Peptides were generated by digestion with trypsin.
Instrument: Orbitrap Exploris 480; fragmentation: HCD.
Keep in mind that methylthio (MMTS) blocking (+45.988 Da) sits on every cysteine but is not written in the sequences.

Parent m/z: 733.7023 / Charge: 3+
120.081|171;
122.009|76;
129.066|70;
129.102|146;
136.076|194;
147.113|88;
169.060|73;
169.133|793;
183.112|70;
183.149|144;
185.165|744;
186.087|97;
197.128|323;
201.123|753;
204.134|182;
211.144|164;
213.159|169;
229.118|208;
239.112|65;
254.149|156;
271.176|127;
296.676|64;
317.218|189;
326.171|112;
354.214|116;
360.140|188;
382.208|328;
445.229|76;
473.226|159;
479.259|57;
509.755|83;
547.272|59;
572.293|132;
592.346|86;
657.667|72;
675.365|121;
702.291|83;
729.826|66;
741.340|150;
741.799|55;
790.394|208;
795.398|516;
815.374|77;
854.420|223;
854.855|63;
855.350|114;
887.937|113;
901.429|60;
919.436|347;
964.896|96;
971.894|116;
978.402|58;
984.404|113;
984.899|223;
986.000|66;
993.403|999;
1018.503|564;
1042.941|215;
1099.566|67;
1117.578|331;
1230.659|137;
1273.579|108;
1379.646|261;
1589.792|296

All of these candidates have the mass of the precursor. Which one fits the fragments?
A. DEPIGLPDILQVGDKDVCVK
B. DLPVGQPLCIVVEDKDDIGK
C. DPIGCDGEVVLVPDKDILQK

Answer B: DLPVGQPLCIVVEDKDDIGK.

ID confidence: 0.99
Ion assignments: 201.123 -> a2, 1018.503 -> y9, 795.398 -> y14 2+, 919.436 -> y8, 1117.578 -> y10, 382.208 -> internal PVGQ, 1589.792 -> y14, 1379.646 -> y12, 790.394 -> y7, 229.118 -> b2, 317.218 -> y3, 360.140 -> internal PLC, 204.134 -> y2, 473.226 -> internal PLCI, 254.149 -> internal PVG, 129.102 -> y1-H2O, 1230.659 -> y11, 572.293 -> internal PLCIV, 675.365 -> y6, 887.937 -> y16 2+, 326.171 -> b3, 147.113 -> y1, 592.346 -> internal PVGQPL, 509.755 -> y9 2+, 657.667 -> y18 3+, 1099.566 -> y10-H2O, 986.000 -> y18 2+, 901.429 -> y8-H2O, 547.272 -> y5, 479.259 -> internal PVGQP